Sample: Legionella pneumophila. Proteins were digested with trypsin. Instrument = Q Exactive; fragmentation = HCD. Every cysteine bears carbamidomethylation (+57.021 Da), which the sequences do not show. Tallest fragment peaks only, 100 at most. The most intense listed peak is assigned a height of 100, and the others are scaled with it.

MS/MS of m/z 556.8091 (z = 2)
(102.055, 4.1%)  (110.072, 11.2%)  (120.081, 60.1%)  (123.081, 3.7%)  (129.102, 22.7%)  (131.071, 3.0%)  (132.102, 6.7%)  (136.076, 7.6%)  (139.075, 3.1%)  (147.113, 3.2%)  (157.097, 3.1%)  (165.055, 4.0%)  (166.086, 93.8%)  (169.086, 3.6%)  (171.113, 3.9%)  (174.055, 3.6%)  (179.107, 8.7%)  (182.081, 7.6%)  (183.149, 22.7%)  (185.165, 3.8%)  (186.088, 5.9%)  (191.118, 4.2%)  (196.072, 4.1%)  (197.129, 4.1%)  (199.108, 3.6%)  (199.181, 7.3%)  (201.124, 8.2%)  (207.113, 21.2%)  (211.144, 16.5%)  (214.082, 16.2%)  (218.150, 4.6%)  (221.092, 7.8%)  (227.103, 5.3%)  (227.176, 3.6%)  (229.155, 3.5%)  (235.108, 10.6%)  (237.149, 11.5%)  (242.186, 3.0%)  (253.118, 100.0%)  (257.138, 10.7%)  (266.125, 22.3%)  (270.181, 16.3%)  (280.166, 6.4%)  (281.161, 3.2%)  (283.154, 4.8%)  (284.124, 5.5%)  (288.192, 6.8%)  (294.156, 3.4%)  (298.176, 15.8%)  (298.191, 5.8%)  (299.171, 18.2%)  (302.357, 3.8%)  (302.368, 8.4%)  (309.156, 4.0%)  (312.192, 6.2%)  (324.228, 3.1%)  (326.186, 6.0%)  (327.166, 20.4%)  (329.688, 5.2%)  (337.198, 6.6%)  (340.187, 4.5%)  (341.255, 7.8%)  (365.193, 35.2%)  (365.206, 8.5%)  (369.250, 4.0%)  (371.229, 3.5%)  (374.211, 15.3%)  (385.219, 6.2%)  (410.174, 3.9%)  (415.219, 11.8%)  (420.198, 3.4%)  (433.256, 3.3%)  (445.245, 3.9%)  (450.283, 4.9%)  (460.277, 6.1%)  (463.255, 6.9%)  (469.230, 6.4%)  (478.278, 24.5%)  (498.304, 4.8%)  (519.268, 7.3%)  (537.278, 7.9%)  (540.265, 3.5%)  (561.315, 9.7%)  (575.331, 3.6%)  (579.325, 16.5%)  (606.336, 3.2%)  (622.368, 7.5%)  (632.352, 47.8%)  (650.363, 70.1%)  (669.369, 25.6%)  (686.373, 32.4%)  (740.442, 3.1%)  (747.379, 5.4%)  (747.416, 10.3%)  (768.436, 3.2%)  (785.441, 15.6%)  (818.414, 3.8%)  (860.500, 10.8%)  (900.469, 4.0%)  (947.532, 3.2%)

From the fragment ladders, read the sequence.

The precursor appears at m/z 556.8091 with charge 2+; its neutral mass is 1111.604 Da.

y series from the C-terminal end, starting value H2O + H+ (19.018):
y1 166.086: +147.068 = F
y2 253.118: +87.032 = S
y4 463.255: +210.137 = possibly L/I + P
From the final y ion to the whole peptide (MH+): 649.36 = an unread stretch

Reading the b ions from the N-terminus, with a proton (1.007) as the start:
b? 266.125: +265.118 = possibly H + Q
b? 365.193: +99.068 = V
b? 478.278: +113.085 = L/I
b? 579.325: +101.047 = T
b? 650.363: +71.038 = A
b? 747.416: +97.053 = P
b? 860.500: +113.084 = L/I
b? 947.532: +87.032 = S
Going from the last b ion to the whole peptide (MH+ minus water): 147.07 = F

That gives [265.118]VLTAPLSF; these steps do not settle the rest. L is written for L/I.

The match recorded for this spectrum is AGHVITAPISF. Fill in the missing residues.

AGH weighs 265.117, for the gap of 265.118.
The peptide's calculated mass is 1111.603 Da.

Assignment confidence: high, 99%
Peak assignments:
y1	166.09
y2	253.12
y4	463.26
b3	266.13
b4	365.19
b5	478.28
b6	579.33
b7	650.36
b8	747.42
b8++	374.21
b9	860.50
b10	947.53
y2-H2O	235.11
y4-H2O	445.25
b6-H2O	561.32
b6-H2O++	281.16
b7-H2O	632.35
b8-H2O++	365.21
a4	337.20
a5	450.28
a7	622.37
PI-CO internal	183.15
IS internal	201.12
PI internal	211.14
PIS-H2O internal	280.17
GHV internal	294.16
PIS internal	298.18
imm. H	110.07
imm. F	120.08